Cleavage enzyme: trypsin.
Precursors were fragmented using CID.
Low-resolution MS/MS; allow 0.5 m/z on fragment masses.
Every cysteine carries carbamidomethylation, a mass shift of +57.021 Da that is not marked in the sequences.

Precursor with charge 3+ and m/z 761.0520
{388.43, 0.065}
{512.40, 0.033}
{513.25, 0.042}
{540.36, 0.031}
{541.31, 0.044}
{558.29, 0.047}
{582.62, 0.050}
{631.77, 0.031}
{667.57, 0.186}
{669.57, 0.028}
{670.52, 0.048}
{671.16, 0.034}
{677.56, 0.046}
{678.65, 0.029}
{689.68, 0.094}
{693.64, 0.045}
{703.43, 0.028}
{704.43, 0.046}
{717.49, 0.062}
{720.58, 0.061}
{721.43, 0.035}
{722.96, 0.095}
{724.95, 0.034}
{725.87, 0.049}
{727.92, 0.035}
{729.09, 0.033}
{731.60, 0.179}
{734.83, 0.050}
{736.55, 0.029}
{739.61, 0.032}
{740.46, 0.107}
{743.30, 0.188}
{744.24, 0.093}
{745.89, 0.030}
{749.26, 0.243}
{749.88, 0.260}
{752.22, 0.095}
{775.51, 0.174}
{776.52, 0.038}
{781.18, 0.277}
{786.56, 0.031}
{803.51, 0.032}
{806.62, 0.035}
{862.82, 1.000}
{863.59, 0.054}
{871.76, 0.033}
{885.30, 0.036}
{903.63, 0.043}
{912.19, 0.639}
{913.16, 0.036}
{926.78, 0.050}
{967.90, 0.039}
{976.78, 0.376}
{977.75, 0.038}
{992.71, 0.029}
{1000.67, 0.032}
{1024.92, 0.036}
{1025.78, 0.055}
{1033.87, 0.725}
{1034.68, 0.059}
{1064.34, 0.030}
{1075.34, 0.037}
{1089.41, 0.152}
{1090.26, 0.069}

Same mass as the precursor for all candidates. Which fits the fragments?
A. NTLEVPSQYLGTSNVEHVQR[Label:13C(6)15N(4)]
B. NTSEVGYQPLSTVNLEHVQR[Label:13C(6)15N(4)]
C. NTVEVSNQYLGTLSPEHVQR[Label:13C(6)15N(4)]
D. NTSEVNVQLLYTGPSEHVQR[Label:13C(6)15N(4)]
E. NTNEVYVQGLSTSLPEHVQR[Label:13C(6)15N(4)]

Answer E: NTNEVYVQGLSTSLPEHVQR[Label:13C(6)15N(4)]. How many b and y ions match? 6 for A, 4 for B, 6 for C, 4 for D and 13 for E.

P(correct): 99%
Annotation:
558.29  b5
667.57  y12++
689.68  y18+++
731.60  y13++
775.51  y6
776.52  y6 isotope
781.18  y14++
862.82  y15++
912.19  y16++
976.78  y17++
1033.87  y18++